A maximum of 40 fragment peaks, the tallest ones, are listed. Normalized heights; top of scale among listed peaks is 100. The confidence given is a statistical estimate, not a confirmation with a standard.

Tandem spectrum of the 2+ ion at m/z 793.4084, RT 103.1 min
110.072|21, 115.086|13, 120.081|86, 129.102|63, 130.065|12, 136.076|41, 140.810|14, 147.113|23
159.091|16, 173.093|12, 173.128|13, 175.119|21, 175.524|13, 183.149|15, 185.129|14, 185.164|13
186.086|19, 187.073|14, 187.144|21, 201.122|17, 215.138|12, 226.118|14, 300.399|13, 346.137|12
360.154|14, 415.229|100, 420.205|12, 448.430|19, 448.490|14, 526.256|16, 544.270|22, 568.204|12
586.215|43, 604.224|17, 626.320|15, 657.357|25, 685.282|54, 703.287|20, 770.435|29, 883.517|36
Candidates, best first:
  [-17.0265]-QDFETVLLLEPGNK 99%
Modifications: cyclisation to pyroglutamate on the N-terminus
Formula: C72H112N16O24
Calculated mass: 1584.8035 Da
Backbone bonds with an ion: 7 of 13
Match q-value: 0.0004
Organism: Homo sapiens
Neutral mass: 1584.802 Da
Assignments: [(120.081, "immonium F"), (129.102, "y(1)-18"), (147.113, "y(1)"), (173.128, "internal TV-28"), (201.122, "internal TV"), (346.137, "a(3)"), (415.229, "y(4)"), (526.256, "y(5)-18"), (544.270, "y(5)"), (586.215, "b(5)-18"), (604.224, "b(5)"), (657.357, "y(6)"), (685.282, "b(6)-18"), (703.287, "b(6)"), (770.435, "y(7)"), (883.517, "y(8)")]

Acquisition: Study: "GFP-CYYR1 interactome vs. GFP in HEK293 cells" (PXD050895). The specimen is from Homo sapiens. The sample: strain: HEK293; material: cell lysate; extract: GFP-Trap affinity pull-down. Digestion enzyme: trypsin. Peptides were fragmented with HCD and the spectra were recorded on Q Exactive HF-X.